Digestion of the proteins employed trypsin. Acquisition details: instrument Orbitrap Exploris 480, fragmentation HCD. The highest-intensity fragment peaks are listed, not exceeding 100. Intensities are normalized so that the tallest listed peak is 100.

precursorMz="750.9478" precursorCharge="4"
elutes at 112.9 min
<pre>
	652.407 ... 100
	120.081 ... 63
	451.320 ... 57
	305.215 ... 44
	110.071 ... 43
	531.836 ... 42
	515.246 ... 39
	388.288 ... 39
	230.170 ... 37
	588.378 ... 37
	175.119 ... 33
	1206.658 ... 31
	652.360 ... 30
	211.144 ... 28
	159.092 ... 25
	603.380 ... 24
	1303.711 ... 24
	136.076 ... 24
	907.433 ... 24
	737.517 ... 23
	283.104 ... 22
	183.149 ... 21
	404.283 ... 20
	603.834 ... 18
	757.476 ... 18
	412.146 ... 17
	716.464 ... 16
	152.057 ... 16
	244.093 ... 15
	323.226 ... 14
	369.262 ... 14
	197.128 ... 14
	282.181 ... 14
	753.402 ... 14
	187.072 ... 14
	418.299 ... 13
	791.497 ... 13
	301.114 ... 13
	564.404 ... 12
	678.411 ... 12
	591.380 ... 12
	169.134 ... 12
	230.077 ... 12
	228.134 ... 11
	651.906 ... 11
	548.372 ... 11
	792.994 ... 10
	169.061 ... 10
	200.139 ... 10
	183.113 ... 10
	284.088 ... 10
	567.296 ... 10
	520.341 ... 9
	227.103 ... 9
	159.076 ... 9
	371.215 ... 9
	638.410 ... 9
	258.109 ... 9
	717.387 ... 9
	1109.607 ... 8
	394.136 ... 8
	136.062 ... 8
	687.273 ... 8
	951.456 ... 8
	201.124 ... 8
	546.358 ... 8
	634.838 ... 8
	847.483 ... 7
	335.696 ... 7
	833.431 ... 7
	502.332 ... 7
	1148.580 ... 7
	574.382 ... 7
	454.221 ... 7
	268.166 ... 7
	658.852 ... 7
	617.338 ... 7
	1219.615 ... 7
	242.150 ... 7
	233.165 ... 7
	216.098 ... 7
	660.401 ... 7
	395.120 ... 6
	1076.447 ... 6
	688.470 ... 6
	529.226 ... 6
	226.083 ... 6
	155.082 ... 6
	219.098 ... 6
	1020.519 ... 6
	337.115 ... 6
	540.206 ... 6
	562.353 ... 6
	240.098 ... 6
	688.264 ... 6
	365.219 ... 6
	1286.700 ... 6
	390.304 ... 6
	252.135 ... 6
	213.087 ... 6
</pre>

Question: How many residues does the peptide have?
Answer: Its length is 22 residues.

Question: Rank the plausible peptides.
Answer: (tmtpro)-K(tmtpro)PPMLQPLALPPGLSVHQALER [almost certain, 99%]

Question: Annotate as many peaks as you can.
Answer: {"b6²⁺": 652.407, "tag ion": 305.215, "immonium H": 110.071, "b4²⁺": 531.836, "b5²⁺": 588.378, "y1": 175.119, "y11": 1206.658, "y12²⁺": 652.360, "y12": 1303.711, "b1": 737.517, "y11²⁺": 603.834, "b8²⁺": 757.476, "b1²⁺": 369.262, "PLA internal": 282.181, "y6": 753.402, "b9²⁺": 792.994, "PPMLQ internal": 567.296, "y10": 1109.607, "PGL internal": 268.166, "LPPG internal": 365.219, "PPG internal": 252.135}
Probable co-eluting peptide: (tmtpro)-EESQELQAPVPLLPPTNS, charge 3, m/z 751.74; its peaks: y5 515.246, b5 907.433, b6 1020.519, b7 1148.580, b8 1219.615